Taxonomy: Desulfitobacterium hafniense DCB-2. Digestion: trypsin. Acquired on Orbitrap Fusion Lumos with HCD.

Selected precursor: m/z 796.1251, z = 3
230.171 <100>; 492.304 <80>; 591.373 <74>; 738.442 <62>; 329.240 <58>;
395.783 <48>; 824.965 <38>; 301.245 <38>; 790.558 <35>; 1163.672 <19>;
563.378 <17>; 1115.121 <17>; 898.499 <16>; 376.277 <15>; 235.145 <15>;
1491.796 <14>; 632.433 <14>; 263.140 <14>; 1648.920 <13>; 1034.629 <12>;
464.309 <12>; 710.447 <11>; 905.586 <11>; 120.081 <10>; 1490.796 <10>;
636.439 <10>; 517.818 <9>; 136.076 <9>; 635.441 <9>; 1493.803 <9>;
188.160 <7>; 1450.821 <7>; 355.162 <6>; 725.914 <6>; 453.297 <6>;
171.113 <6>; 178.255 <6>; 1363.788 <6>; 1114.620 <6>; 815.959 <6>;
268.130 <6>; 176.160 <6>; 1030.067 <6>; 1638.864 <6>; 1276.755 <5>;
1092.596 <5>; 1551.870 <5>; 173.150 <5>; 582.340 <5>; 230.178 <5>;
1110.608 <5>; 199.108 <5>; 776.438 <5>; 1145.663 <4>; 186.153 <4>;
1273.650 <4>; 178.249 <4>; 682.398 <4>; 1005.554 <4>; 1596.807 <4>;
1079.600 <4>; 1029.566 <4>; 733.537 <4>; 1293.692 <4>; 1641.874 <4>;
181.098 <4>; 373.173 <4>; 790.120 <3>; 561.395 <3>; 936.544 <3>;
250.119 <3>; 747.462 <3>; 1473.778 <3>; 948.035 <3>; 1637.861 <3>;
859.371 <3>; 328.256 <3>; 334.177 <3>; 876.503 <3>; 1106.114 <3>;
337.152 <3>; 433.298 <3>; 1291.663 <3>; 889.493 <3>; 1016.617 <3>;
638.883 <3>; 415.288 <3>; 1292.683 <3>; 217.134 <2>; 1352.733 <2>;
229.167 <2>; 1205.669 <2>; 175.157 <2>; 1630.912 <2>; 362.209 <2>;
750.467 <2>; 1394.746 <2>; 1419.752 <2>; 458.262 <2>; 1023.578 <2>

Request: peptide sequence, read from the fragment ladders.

The precursor ion (m/z 796.1251, charge 3+) has a neutral mass of 2385.353 Da.

y ladder, starting at 19.018 for water plus a proton, read from the C-terminus:
y1 376.277: +357.259 = K(+229.16)
y2 733.537: +357.260 = K(+229.16)
y3 790.558: +57.021 = G
y4 905.586: +115.028 = D
y5 1034.629: +129.043 = E
y6 1163.672: +129.043 = E
y7 1276.755: +113.083 = L/I
y8 1363.788: +87.033 = S
y9 1450.821: +87.033 = S
y10 1551.870: +101.049 = T
y11 1648.920: +97.050 = P
Final y -> MH+: 737.44 = a gap (residues unknown)

From the N-terminus, the b series, with one proton (1.007) as its origin:
b1 329.240: +328.233 = V with the terminal +229.16
b2 492.304: +163.064 = Y
b3 591.373: +99.069 = V
b4 738.442: +147.069 = F
b6 936.544: +198.102 = a mass that would fit P + T
b7 1023.578: +87.034 = S
b8 1110.608: +87.030 = S
b10 1352.733: +242.125 = a mass that would fit E + L/I
b12 1596.807: +244.074 = a mass that would fit D + E, or M(+15.99) + P
Last b -> MH+ - H2O (whole peptide): 771.54 = a gap (residues unknown)

The matched sequence, (+229.16)-VYVFPTSSIEEDGK(+229.16)K(+229.16), has a theoretical mass of 2385.340 Da. The mass differences alone cannot distinguish L from I.

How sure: firm, 99%
Peak identities:
imm(F)	120.081
imm(Y)	136.076
PT-28 internal	171.113
PT-18 internal	181.098
PT internal	199.108
cleaved tag	230.171
YV-28 internal	235.145
YV internal	263.140
a(1)	301.245
b(1)	329.240
PTSS internal	373.173
y(1)	376.277
y(3)(2+)	395.783
GK(+229.16) internal	415.288
y(4)(2+)	453.297
a(2)	464.309
b(2)	492.304
y(5)(2+)	517.818
a(3)	563.378
y(6)(2+)	582.340
b(3)	591.373
y(7)(2+)	638.883
y(8)(2+)	682.398
a(4)	710.447
y(9)(2+)	725.914
y(2)	733.537
b(4)	738.442
y(10)(2+)	776.438
precursor-18(3+)	790.120
y(3)	790.558
y(11)-18(2+)	815.959
y(11)(2+)	824.965
y(12)-18(2+)	889.493
y(12)(2+)	898.499
y(4)	905.586
b(6)	936.544
y(13)(2+)	948.035
y(5)-18	1016.617
b(7)	1023.578
y(14)(2+)	1029.566
y(14)(2+) M+1	1030.067
y(5)	1034.629
b(8)-18	1092.596
b(8)	1110.608
y(6)-18	1145.663
y(6)	1163.672
y(7)	1276.755
b(10)	1352.733
y(8)	1363.788
y(9)	1450.821
y(10)	1551.870
b(12)	1596.807
y(11)-18	1630.912
y(11)	1648.920